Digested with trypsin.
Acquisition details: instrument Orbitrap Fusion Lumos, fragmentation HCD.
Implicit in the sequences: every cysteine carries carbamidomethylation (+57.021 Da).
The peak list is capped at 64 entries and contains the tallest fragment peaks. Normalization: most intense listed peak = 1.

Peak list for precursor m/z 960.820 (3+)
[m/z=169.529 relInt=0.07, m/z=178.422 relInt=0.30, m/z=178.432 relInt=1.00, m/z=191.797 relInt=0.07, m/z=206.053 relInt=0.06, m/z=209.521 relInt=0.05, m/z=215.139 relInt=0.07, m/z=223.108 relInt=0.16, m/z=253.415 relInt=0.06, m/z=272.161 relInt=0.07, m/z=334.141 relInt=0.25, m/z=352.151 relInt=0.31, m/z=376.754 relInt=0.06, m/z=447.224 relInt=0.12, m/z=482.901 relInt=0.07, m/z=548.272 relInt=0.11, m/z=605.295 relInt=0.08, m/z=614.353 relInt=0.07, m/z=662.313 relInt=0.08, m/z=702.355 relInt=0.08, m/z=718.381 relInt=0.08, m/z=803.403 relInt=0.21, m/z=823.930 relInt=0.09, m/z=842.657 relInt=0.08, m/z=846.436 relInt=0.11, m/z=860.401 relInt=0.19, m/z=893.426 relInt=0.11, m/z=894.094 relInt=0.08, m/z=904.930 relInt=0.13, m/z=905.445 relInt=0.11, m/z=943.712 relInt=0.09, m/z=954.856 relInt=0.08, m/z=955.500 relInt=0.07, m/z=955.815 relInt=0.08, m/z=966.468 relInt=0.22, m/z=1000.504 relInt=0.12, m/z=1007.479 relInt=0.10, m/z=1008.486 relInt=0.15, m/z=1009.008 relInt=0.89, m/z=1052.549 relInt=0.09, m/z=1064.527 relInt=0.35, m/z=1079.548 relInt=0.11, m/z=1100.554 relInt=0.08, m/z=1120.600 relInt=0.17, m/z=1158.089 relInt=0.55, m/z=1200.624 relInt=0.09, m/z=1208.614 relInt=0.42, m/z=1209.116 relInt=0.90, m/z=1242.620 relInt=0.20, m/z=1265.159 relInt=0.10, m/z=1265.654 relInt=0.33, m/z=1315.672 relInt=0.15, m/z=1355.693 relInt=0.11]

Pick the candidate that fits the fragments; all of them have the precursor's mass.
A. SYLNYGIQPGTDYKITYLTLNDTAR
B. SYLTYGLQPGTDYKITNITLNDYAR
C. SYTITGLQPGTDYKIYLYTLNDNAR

Select C (SYTITGLQPGTDYKIYLYTLNDNAR).

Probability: 99%
Ion assignments: [(702.36, "y6"), (803.40, "y7"), (966.47, "y8"), (1079.55, "y9"), (1242.62, "y10"), (1355.69, "y11"), (823.93, "y13++"), (1009.01, "y17++"), (1158.09, "y20++"), (1208.61, "y21++"), (1265.16, "y22++"), (1315.67, "y23++"), (352.15, "b3"), (1064.53, "y18-NH3++"), (334.14, "b3-H2O"), (447.22, "b4-H2O"), (548.27, "b5-H2O"), (605.30, "b6-H2O"), (718.38, "b7-H2O"), (846.44, "b8-H2O"), (1000.50, "b10-H2O"), (223.11, "a2"), (215.14, "internal TI"), (272.16, "internal ITG"), (662.31, "internal PGTDYK"), (1209.12, "y21++ iso1")]